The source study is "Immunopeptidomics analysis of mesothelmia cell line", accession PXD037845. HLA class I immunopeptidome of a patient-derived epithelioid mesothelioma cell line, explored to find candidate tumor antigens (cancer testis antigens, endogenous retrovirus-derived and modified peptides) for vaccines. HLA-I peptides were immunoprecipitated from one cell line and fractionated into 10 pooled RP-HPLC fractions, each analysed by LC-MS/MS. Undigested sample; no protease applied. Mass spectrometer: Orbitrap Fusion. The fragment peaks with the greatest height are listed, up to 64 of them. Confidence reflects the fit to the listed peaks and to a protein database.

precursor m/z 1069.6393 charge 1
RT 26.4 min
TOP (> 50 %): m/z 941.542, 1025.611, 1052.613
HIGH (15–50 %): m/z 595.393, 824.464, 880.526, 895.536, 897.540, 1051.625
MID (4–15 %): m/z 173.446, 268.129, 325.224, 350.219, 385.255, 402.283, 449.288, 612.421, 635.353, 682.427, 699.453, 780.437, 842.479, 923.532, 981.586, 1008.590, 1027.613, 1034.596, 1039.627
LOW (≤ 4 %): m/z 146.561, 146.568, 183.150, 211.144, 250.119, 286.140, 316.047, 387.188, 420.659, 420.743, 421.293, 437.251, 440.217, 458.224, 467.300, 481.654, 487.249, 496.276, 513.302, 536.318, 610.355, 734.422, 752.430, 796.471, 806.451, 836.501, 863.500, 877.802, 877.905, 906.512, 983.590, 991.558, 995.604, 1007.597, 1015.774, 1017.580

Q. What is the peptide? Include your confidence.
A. ATPTSPIRVK (confident, 99%)

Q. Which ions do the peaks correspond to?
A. {"183.150": "internal PI-CO", "211.144": "internal PI", "268.129": "internal PTS-H2O", "286.140": "internal PTS", "387.188": "internal TPTS", "402.283": "y3", "440.217": "b5-H2O", "458.224": "b5", "496.276": "internal PTSPI", "595.393": "y5-NH3", "612.421": "y5", "682.427": "y6-NH3", "699.453": "y6", "796.471": "a8", "806.451": "b8-H2O", "824.464": "b8", "880.526": "y8-NH3", "895.536": "a9", "906.512": "b9-NH3", "923.532": "b9", "1051.625": "p-H2O", "1052.613": "p-NH3"}

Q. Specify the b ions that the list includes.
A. b5, b8 and b9.

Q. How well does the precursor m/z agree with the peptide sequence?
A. The calculated m/z comes out at 1069.6364, for an error of +2.7 ppm.

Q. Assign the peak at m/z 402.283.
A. The ion y3 accounts for m/z 402.283: the last 3 residues (RVK), charge 1+.